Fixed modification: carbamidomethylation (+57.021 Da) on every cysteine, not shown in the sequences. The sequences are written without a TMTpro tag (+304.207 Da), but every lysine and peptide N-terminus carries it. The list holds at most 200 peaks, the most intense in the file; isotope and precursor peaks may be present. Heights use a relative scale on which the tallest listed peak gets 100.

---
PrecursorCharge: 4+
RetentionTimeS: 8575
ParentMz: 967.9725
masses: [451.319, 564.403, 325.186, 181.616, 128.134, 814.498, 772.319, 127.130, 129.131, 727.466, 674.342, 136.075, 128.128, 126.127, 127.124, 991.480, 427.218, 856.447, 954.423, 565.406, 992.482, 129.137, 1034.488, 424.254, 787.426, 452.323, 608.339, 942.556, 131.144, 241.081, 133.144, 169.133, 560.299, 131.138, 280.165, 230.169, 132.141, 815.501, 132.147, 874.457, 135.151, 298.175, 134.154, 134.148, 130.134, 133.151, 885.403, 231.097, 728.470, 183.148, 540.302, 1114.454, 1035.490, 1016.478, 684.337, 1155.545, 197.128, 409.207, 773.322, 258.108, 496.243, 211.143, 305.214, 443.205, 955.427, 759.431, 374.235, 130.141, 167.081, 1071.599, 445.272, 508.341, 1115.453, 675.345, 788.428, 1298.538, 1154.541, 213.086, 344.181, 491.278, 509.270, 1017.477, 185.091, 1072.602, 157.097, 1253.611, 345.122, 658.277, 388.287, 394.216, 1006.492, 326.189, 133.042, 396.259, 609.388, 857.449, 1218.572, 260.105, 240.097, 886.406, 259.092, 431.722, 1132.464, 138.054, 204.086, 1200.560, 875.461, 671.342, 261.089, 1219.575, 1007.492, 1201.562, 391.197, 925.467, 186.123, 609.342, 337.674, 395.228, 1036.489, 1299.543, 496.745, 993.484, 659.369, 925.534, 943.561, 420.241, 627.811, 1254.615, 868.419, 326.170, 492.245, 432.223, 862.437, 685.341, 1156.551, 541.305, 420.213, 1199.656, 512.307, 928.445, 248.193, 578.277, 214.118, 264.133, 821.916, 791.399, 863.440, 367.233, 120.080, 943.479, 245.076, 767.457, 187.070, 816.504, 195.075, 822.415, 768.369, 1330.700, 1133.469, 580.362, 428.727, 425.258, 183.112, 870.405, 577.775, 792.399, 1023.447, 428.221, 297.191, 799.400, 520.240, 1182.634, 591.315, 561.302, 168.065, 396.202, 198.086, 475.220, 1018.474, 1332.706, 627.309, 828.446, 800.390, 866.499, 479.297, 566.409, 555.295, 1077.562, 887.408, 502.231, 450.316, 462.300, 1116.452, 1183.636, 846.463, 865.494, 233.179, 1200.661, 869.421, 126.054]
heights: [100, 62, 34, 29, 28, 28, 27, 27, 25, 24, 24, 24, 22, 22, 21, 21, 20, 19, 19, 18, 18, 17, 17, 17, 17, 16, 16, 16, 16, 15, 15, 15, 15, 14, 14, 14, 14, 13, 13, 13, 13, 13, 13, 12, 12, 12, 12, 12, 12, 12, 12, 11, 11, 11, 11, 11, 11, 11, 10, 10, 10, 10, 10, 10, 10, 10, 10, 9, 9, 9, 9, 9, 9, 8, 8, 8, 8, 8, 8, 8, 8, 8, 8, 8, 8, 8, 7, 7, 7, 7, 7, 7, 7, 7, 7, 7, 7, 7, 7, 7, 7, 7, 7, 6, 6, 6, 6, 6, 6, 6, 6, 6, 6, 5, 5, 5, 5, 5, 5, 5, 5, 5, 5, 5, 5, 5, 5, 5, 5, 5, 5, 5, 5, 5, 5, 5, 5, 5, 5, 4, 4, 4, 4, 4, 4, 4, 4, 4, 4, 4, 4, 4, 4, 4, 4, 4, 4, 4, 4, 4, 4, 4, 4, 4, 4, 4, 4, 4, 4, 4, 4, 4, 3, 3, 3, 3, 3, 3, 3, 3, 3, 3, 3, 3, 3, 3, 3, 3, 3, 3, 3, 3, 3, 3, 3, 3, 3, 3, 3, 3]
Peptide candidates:
1. S(ph)ADNLSCPSPLNVMEPVTELMQEQSYLK	99%
Modified residues: phosphorylation on S1 | Formula: C151[13C]14H269N36[15N]4O57PS3 | Calculated monoisotopic mass: 3867.8631 Da | Mass error: -0.6 ppm | Matched intensity: 71% | Cleavages seen: 12 of 27 | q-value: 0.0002
Assignments: 126.127 [tag reporter] | 127.124 [tag reporter] | 127.130 [tag reporter] | 128.128 [tag reporter] | 128.134 [tag reporter] | 129.131 [tag reporter] | 129.137 [tag reporter] | 130.134 [tag reporter] | 130.141 [tag reporter] | 131.138 [tag reporter] | 131.144 [tag reporter] | 132.141 [tag reporter] | 132.147 [tag reporter] | 133.042 [immonium C(cam)] | 133.144 [tag reporter] | 133.151 [tag reporter] | 134.148 [tag reporter] | 134.154 [tag reporter] | 135.151 [tag reporter] | 136.075 [immonium Y] | 157.097 [int(PS-CO)] | 167.081 [int(PS-H2O)] | 169.133 [int(PV-CO)] | 183.148 [int(PL-CO)] | 185.091 [int(PS)] | 186.123 [int(NV-CO)] | 187.070 [int(AD)] | 197.128 [int(PV)] | 211.143 [int(PL)] | 213.086 [int(TE-H2O)] | 214.118 [int(NV)] | 231.097 [int(TE)] | 240.097 [int(QE-H2O)] | 258.108 [int(QE)] | 260.105 [int(MQ)] | 261.089 [int(ME)] | 280.165 [int(SPL-H2O)] | 298.175 [int(SPL)] | 305.214 [tag ion] | 325.186 [int(PLN)] | 326.170 [int(EPV)] | 326.189 [int(PLN) isotope] | 344.181 [int(TEL)] | 345.122 [int(SCP)] | 395.228 [int(PSPL)] | 424.254 [int(PLNV)] | 425.258 [int(PLNV) isotope] | 427.218 [int(EPVT)] | 428.221 [int(EPVT) isotope] | 445.272 [b2-H3PO4+] | 451.319 [y1+] | 452.323 [y1+ isotope] | 475.220 [int(TELM)] | 492.245 [int(QSYL)] | 502.231 [int(ELMQ)] | 509.270 [int(PSPLN)] | 540.302 [int(PVTEL)] | 541.305 [int(PVTEL) isotope] | 555.295 [int(PLNVM)] | 560.299 [b3-H3PO4+] | 561.302 [b3-H3PO4+ isotope] | 564.403 [y2+] | 565.406 [y2+ isotope] | 566.409 [y2+ 2nd isotope] | 608.339 [int(PSPLNV)] | 609.342 [int(PSPLNV) isotope] | 658.277 [b3+] | 671.342 [int(PVTELM)] | 674.342 [b4-H3PO4+] | 675.345 [b4-H3PO4+ isotope] | 684.337 [int(PLNVME)] | 685.341 [int(PLNVME) isotope] | 727.466 [y3+] | 728.470 [y3+ isotope] | 772.319 [b4+] | 773.322 [b4+ isotope] | 787.426 [b5-H3PO4+] | 788.428 [b5-H3PO4+ isotope] | 814.498 [y4+] | 815.501 [y4+ isotope] | 816.504 [y4+ 2nd isotope] | 874.457 [b6-H3PO4+] | 875.461 [b6-H3PO4+ isotope] | 885.403 [b5+] | 886.406 [b5+ isotope] | 887.408 [b5+ 2nd isotope] | 925.534 [y5-NH3+] | 942.556 [y5+] | 943.479 [precursor-H3PO4++++] | 943.561 [y5+ isotope] | 954.423 [b6-H2O+] | 955.427 [b6-H2O+ isotope] | 1034.488 [b7-H3PO4+] | 1035.490 [b7-H3PO4+ isotope] | 1036.489 [b7-H3PO4+ 2nd isotope] | 1071.599 [y6+] | 1072.602 [y6+ isotope] | 1114.454 [b7-H2O+] | 1115.453 [b7-H2O+ isotope] | 1116.452 [b7-H2O+ 2nd isotope] | 1132.464 [b7+] | 1133.469 [b7+ isotope] | 1182.634 [y7-NH3+] | 1183.636 [y7-NH3+ isotope] | 1199.656 [y7+] | 1200.661 [y7+ isotope] | 1218.572 [b9-H3PO4+] | 1219.575 [b9-H3PO4+ isotope] | 1298.538 [b9-H2O+] | 1299.543 [b9-H2O+ isotope] | 1330.700 [y8+]

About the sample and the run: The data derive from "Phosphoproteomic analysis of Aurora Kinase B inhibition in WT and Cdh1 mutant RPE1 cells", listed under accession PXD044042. This sample is of Homo sapiens origin. The sample: strain: RPE1; material: cells; tmt mix: wild type and Cdh1 mutant, barasertib and untreated. Digestion enzyme: trypsin. These are HCD spectra acquired on Orbitrap Eclipse.